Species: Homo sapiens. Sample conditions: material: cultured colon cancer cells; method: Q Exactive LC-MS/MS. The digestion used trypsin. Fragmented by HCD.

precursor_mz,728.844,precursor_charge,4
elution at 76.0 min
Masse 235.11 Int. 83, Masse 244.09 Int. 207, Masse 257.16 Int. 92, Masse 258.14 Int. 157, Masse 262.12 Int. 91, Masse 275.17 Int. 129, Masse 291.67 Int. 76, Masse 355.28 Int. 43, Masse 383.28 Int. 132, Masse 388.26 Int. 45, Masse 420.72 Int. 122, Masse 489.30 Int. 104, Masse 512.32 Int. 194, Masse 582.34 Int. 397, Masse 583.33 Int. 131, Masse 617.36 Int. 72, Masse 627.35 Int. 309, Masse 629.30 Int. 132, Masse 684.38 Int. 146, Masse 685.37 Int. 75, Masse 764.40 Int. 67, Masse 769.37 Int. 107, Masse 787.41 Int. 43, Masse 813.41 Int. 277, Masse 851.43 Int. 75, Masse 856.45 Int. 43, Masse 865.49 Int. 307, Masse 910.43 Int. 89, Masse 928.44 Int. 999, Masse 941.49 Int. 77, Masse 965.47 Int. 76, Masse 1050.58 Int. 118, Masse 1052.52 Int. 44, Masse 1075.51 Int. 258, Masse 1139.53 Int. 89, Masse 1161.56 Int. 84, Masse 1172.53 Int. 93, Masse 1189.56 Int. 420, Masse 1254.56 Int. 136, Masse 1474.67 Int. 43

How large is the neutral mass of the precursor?
The expression (m/z − 1.00728) × 4 evaluates to 2911.347 Da.

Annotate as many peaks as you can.
244.09: internal GDA | 257.16: y2-H2O | 258.14: y2-NH3 | 262.12: internal FN | 275.17: y2 | 355.28: a3 | 383.28: b3 | 388.26: y3 | 489.30: y4 | 512.32: b4 | 617.36: y5 | 627.35: b5 | 684.38: b6 | 764.40: y6 | 813.41: b7 | 851.43: y7 | 910.43: b8-H2O | 928.44: b8 | 965.47: y8 | 1052.52: y9 | 1075.51: b9 | 1139.53: y10 | 1161.56: a10 | 1172.53: b10-NH3 | 1189.56: b10 | 1254.56: y11 | 1474.67: b13

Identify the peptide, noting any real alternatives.
RLLEDGEDFNLGDALDSSNSM[+15.9949]QTIQK (99%)

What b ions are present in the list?
b3, b4, b5, b6, b7, b8, b9, b10 and b13.

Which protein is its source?
Keratin, type I cytoskeletal 18 (KRT18, P05783), residues 382 to 407.

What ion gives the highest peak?
Peak at m/z 928.44, assigned b8: the first 8 residues (RLLEDGED), charge 1+.